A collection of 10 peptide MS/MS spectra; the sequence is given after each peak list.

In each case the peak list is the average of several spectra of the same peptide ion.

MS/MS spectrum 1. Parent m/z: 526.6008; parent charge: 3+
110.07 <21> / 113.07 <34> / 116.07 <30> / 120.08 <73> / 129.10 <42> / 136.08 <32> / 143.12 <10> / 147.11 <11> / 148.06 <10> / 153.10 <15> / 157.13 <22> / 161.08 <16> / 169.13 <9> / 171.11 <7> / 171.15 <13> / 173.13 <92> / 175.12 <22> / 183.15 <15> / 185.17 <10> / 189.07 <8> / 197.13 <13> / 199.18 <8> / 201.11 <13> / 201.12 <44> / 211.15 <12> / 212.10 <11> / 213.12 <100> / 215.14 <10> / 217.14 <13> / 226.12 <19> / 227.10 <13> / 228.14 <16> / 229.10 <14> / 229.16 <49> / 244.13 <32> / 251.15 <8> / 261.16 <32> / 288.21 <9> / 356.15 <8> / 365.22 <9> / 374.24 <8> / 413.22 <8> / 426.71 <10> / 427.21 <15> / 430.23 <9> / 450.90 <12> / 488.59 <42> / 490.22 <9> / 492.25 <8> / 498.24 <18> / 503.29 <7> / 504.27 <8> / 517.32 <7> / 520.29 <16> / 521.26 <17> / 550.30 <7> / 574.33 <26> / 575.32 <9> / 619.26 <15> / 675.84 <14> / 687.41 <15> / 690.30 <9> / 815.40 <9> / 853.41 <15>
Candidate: TVPMFN[+0.9840]EALAELNK - almost certain, 99%
Interpreted peaks: y1 +K at 147.11, y2 +N at 261.16, y3 +L at 374.24, y4 +E at 503.29, y5 +A at 574.33, y6 +L at 687.41, b2 +TV at 201.12, y1-18 at 129.10, y2-17 at 244.13, a2 at 173.13, immonium F at 120.08

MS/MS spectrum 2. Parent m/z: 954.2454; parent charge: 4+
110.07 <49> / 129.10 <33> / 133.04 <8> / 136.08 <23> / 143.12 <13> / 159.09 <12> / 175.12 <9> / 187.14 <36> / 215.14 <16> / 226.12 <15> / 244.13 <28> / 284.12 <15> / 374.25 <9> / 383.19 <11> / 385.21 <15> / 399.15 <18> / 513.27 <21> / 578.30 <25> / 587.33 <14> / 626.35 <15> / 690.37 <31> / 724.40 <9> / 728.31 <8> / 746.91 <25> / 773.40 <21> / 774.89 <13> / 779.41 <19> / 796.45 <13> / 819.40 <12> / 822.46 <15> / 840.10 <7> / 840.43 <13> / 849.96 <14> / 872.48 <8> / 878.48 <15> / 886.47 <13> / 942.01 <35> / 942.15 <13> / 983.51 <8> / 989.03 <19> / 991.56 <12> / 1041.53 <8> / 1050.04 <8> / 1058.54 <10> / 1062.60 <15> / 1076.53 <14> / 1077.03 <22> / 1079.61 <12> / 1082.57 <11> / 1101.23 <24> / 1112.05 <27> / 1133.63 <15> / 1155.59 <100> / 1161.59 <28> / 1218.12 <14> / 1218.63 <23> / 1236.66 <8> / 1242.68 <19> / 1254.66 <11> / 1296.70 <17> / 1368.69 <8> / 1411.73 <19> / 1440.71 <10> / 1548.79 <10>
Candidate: VAVDKPEVAGLYHLVAGGTTTWHDYAALVFEEARK - almost certain, 99%
Interpreted peaks: y3 +ARK at 374.25, y6 +FEE at 779.41, y7 +V at 878.48, y8 +L at 991.56, y9 +A at 1062.60, y10 +A at 1133.63, y11 +Y at 1296.70, y12 +D at 1411.73, y13 +H at 1548.79, y13^2+ at 774.89, y19^2+ at 1076.53, y20^2+ +A at 1112.05, y21^2+ +V at 1161.59, y22^2+ +L at 1218.12, y30^3+ at 1101.23, b4 at 385.21, b11 at 1079.61, b12 +Y at 1242.68, b13^2+ +H at 690.37, b14^2+ +L at 746.91, b15^2+ +V at 796.45, b24^3+ at 840.10, y1-18 at 129.10, a2 at 143.12, internal-DK at 244.13, immonium H at 110.07, immonium Y at 136.08, immonium W at 159.09, b24^3+ isotope at 840.43, y19^2+ isotope at 1077.03, y22^2+ isotope at 1218.63

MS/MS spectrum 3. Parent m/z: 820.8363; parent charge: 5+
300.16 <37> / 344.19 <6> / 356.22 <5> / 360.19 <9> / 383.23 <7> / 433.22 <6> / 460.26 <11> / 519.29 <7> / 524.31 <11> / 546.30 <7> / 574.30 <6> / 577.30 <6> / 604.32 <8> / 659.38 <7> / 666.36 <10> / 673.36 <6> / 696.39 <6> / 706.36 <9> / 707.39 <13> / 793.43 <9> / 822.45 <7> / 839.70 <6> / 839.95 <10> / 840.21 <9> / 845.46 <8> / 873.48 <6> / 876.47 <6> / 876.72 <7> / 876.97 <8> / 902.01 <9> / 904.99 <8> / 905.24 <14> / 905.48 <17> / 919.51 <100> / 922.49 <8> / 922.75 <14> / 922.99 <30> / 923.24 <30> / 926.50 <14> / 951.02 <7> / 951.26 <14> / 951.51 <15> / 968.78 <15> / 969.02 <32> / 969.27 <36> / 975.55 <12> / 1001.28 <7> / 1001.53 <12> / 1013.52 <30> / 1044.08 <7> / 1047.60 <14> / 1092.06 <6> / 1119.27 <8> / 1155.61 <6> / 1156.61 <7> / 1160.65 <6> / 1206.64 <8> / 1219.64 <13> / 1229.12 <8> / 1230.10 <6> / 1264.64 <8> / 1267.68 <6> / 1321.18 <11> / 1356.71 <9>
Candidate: VEALANFPIERDLVVDMTHFIESLEAIKPYIIGNSR - highly likely, 90%
Interpreted peaks: y4 at 433.22, y5 +I at 546.30, y6 +I at 659.38, y7 +Y at 822.45, y8 +P at 919.51, y8^2+ at 460.26, y9 +K at 1047.60, y9^2+ at 524.31, y15^2+ at 845.46, y16^2+ +I at 902.01, y17^2+ +F at 975.55, y18^2+ +H at 1044.08, y18^3+ at 696.39, y29^3+ at 1119.27, y33^3+ at 1267.68, b3 +VEA at 300.16

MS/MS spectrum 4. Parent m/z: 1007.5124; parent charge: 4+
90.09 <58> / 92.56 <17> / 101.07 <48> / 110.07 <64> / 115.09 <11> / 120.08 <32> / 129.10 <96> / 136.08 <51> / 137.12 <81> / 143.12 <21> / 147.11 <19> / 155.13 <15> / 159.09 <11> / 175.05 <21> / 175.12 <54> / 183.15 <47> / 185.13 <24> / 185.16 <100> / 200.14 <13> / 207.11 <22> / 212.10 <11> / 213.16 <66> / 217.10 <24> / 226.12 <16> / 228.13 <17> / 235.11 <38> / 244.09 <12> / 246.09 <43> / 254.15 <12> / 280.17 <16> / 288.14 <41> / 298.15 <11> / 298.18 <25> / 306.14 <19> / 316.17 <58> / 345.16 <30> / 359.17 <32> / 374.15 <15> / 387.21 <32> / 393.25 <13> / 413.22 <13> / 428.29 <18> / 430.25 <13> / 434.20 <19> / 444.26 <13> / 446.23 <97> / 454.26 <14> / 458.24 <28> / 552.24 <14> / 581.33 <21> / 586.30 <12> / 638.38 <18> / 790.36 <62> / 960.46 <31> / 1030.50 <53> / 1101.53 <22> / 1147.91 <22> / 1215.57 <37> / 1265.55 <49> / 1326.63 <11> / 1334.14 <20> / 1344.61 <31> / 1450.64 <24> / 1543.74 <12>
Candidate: VLCAAQPLSIQVHPNKHNSEIGFAKENAAGIPMDAAER - highly likely, 90%
Interpreted peaks: y1 +R at 175.12, y4 +AAE at 446.23, y10 at 1030.50, y11 +A at 1101.53, y12 +N at 1215.57, y13 +E at 1344.61, y15 +AK at 1543.74, y25^2+ at 1334.14, y32^3+ at 1147.91, b2 +VL at 213.16, b3 +C at 316.17, b4 +A at 387.21, b5 +A at 458.24, b6 +Q at 586.30, b3-18 at 298.15, a2 at 185.16, a5 at 430.25, internal-CAA at 246.09, internal-PLS-18 at 280.17, internal-LCA at 288.14, internal-PLS at 298.18, internal-LCAA at 359.17, internal-CAAQ at 374.15, internal-PLSIQV at 638.38, immonium Q at 101.07, immonium H at 110.07, immonium F at 120.08

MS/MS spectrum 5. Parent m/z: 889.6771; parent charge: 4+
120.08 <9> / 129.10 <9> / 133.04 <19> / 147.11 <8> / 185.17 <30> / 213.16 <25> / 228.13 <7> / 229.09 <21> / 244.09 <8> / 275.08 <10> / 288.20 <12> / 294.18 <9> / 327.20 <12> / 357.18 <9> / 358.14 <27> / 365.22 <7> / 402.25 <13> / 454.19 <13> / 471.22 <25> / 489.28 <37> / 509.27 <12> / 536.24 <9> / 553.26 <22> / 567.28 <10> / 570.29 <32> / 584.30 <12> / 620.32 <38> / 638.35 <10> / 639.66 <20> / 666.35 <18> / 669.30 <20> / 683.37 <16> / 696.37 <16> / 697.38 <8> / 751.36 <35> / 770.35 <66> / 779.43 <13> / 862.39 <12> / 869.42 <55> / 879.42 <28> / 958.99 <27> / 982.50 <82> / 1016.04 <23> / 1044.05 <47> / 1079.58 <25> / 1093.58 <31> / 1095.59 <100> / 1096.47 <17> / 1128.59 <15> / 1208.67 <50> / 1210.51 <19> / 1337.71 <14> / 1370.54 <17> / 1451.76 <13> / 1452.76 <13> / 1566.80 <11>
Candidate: VRDEFATFFHRPQTLALGVC[+57.0215]NGC[+57.0215]QMMSNLR - highly likely, 90%
Interpreted peaks: y2 +LR at 288.20, y3 +N at 402.25, y4 +S at 489.28, y5 +M at 620.32, y6 +M at 751.36, y7 +Q at 879.42, y9 +GC[+57.0215] at 1096.47, y10 +N at 1210.51, y11 +C[+57.0215] at 1370.54, b16^2+ at 958.99, b16^3+ at 639.66, b18^2+ +LG at 1044.05, b18^3+ at 696.37, b19^2+ +V at 1093.58, y7-17 at 862.39, b2-17^2+ at 120.08, immonium C(cam) at 133.04

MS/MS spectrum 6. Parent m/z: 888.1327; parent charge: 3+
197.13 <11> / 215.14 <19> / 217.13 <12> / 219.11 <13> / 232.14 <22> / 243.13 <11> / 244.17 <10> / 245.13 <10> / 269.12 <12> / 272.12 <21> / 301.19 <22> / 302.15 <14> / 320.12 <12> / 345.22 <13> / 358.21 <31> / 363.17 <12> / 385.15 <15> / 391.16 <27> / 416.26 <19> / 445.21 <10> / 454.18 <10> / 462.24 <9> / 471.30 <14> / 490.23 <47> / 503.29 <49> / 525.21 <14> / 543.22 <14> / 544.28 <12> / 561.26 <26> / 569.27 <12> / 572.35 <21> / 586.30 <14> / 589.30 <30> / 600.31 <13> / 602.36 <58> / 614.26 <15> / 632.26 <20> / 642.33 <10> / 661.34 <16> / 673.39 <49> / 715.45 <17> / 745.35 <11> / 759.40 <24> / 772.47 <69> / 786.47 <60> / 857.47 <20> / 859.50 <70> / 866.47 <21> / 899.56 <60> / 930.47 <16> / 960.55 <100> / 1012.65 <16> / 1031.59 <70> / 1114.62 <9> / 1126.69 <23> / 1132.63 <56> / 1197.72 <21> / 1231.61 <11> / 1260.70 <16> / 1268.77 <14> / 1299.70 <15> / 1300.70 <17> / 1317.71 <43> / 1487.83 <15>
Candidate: VGDFAVAVGN[+0.9840]PFGLGQTATSGIVSALGR - almost certain, 99%
Interpreted peaks: y2 +GR at 232.14, y3 +L at 345.22, y4 +A at 416.26, y5 +S at 503.29, y6 +V at 602.36, y7 +I at 715.45, y8 +G at 772.47, y9 +S at 859.50, y10 +T at 960.55, y11 +A at 1031.59, y12 +T at 1132.63, y13 +Q at 1260.70, y14 +G at 1317.71, y16 +GL at 1487.83, y18^2+ +PF at 866.47, b3 +VGD at 272.12, b5 +FA at 490.23, b6 +V at 589.30, b8 +AV at 759.40, y12-18 at 1114.62, y14-18 at 1299.70, y14-17 at 1300.70, y18-18^2+ at 857.47, b7-18 at 642.33, a5 at 462.24, internal-PF-28 at 217.13, internal-FA at 219.11, internal-PF at 245.13, internal-PFG at 302.15, internal-GDF at 320.12, internal-GDFA at 391.16, internal-PFGLGQ at 600.31

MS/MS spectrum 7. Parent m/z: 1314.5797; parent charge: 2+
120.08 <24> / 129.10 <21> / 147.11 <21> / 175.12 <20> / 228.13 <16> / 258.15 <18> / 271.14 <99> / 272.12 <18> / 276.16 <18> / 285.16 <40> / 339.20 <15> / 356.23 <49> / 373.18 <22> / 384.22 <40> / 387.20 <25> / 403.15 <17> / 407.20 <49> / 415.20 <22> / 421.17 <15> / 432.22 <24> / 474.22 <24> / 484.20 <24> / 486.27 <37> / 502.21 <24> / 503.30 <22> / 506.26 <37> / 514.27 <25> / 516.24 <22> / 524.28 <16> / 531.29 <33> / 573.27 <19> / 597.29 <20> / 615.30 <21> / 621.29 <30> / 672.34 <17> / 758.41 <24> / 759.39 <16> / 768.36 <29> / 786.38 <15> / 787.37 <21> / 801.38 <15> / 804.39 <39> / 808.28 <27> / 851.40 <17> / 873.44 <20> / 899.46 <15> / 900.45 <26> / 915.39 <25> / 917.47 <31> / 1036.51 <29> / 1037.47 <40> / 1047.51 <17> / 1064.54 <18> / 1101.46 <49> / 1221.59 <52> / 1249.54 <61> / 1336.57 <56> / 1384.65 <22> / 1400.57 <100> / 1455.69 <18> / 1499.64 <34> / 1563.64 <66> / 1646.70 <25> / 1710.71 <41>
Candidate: VGN[+0.9840]LFSADLFYSPDGEM[+15.9949]FDVMEK - almost certain, 99%
Interpreted peaks: y1 +K at 147.11, y2 +E at 276.16, y3 +M at 407.20, y4 +V at 506.26, y5 +D at 621.29, y6 +F at 768.36, y7 +M[+15.9949] at 915.39, y9 +GE at 1101.46, y12 +SPD at 1400.57, y13 +Y at 1563.64, y14 +F at 1710.71, y2-18 at 258.15, y7-64 at 851.40, y9-64 at 1037.47, y11-64 at 1249.54, y12-64 at 1336.57, y13-64 at 1499.64, y14-64 at 1646.70, b5-18 at 514.27, b7-18 at 672.34, b8-18 at 787.37, b9-18 at 900.45, b10-18 at 1047.51, a2 at 129.10, internal-FSAD at 421.17, immonium F at 120.08

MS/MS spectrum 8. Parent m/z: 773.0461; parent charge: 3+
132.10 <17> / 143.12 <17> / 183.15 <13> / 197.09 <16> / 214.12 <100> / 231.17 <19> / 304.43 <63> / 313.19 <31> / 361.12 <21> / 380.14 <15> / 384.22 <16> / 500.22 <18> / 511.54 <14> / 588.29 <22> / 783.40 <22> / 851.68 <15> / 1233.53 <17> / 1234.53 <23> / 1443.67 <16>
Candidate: VNVAGM[+15.9949]TPDNM[+15.9949]APLC[+57.0215]EAIVAVL - highly likely, 90%
Interpreted peaks: y1 +L at 132.10, y2 +V at 231.17, b2 +VN at 214.12, b3 +V at 313.19, b4 +A at 384.22, b6 +GM[+15.9949] at 588.29, b12 at 1233.53, b14 +PL at 1443.67, b2-17 at 197.09, internal-C[+57.0215]EA at 361.12, internal-PLC[+57.0215]E at 500.22, b12 isotope at 1234.53

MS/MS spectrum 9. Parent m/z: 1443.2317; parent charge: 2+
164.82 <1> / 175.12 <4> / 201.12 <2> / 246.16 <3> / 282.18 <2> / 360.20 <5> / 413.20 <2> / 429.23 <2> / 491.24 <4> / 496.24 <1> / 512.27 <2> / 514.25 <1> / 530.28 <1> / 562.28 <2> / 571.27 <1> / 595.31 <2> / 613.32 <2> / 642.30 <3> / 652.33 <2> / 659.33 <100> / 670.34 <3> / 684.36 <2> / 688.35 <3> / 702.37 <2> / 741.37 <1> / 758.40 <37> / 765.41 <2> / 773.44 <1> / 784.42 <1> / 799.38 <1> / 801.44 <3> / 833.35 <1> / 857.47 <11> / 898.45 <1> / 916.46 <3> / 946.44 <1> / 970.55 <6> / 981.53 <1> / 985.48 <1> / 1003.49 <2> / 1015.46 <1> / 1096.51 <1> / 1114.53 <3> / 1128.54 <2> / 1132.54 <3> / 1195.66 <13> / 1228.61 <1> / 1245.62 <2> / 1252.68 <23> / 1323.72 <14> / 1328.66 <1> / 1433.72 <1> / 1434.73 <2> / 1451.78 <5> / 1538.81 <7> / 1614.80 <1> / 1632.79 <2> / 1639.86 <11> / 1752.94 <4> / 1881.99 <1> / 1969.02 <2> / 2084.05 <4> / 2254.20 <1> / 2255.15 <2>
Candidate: VTVETTGIDSEITSQ[+0.9840]AGPQLVVPAMNAR - almost certain, 99%
Interpreted peaks: y1 +R at 175.12, y2 +A at 246.16, y3 +N at 360.20, y4 +M at 491.24, y5 +A at 562.28, y6 +P at 659.33, y7 +V at 758.40, y8 +V at 857.47, y9 +L at 970.55, y11 +PQ at 1195.66, y12 +G at 1252.68, y13 +A at 1323.72, y22 at 2255.15, b2 +VT at 201.12, b4 +VE at 429.23, b5 +T at 530.28, b7 +TG at 688.35, b8 +I at 801.44, b9 +D at 916.46, b10 +S at 1003.49, b11 +E at 1132.54, b12 +I at 1245.62, y6-17 at 642.30, y7-17 at 741.37, b3-18 at 282.18, b5-18 at 512.27, b6-18 at 613.32, b7-18 at 670.34, b9-18 at 898.45, b11-18 at 1114.53, b13-18 at 1328.66, a8 at 773.44

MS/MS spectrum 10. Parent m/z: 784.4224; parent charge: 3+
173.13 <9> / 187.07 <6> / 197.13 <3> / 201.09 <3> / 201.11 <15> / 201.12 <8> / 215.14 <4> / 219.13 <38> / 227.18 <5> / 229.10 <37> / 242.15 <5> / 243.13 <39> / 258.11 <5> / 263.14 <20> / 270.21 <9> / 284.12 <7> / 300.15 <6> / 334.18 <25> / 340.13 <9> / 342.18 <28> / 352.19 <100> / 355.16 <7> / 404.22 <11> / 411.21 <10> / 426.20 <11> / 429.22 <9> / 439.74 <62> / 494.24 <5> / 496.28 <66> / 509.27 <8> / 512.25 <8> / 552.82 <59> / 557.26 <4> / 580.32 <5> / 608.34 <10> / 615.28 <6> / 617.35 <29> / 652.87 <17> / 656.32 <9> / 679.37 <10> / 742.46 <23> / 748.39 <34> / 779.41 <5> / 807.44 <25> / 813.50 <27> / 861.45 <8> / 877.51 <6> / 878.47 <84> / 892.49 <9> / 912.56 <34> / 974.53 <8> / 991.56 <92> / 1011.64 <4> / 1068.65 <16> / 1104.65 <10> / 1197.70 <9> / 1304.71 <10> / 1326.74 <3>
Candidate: VPSNPIAQALLEALGEPMLSTSL - highly likely, 90%
Interpreted peaks: y2 +SL at 219.13, y7 at 748.39, b2 +VP at 197.13, b6 at 608.34, b7 +A at 679.37, b8 +Q at 807.44, b9 +A at 878.47, b10 +L at 991.56, b11 +L at 1104.65, b13 +EA at 1304.71, y2-18 at 201.12, b9-17 at 861.45, b10-17 at 974.53, internal-ALG at 242.15, internal-GEP at 284.12, internal-LGE at 300.15, internal-PML at 342.18, internal-PMLS at 429.22, internal-PSNPI at 509.27

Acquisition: The biological material was derived from Escherichia coli. The fragmentation method was HCD.